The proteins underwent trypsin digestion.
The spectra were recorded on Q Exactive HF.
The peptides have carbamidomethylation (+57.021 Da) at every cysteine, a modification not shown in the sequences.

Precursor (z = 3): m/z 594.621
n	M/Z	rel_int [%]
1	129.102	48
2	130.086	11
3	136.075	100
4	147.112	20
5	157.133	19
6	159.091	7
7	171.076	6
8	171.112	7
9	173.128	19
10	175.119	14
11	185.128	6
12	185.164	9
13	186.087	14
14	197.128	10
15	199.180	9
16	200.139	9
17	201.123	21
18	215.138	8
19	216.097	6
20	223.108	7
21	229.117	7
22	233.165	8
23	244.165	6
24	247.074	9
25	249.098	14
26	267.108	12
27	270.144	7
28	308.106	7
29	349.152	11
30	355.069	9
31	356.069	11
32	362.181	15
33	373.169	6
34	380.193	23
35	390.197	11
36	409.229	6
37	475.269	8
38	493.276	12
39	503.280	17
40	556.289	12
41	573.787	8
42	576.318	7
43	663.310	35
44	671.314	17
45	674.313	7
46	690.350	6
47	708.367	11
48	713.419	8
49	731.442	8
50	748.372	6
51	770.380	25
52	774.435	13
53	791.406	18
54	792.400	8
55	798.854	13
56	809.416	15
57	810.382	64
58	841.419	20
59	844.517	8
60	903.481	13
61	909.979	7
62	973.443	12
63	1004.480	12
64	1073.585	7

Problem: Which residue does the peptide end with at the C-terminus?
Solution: Lysine [K].

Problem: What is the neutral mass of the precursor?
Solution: 1780.841 Da, calculated as (m/z − 1.00728) × 3.

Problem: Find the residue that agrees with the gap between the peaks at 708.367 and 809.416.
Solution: Taking the difference yields 101.049, in agreement with threonine (T), residue mass 101.048.

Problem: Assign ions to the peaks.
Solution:
- y1 +K, 147.112
- y3 +NE, 390.197
- y4 +L, 503.280
- y5 +C, 663.310
- y6 +F, 810.382
- y7 +Y, 973.443
- b2 +EH, 267.108
- b3 +L, 380.193
- b4 +I, 493.276
- b6 +TN, 708.367
- b7 +T, 809.416
- y1-H2O, 129.102
- y1-NH3, 130.086
- y3-NH3, 373.169
- b2-H2O, 249.098
- b3-H2O, 362.181
- b4-H2O, 475.269
- b5-H2O, 576.318
- b6-H2O, 690.350
- b7-H2O, 791.406
- IT-H2O internal, 197.128
- IT internal, 215.138
- TN internal, 216.097
- FC internal, 308.106
- Y immonium, 136.075

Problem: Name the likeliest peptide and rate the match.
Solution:
  EHLITNTYFCLNEK: 0.99

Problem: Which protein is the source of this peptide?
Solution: Uncharacterized protein (A0A7M7Q3P4), residues 865 to 878.

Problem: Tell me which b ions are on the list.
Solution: b2, b3, b4, b6 and b7.

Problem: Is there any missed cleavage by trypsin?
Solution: Count: 0.

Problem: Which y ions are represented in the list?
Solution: y1, y3, y4, y5, y6 and y7.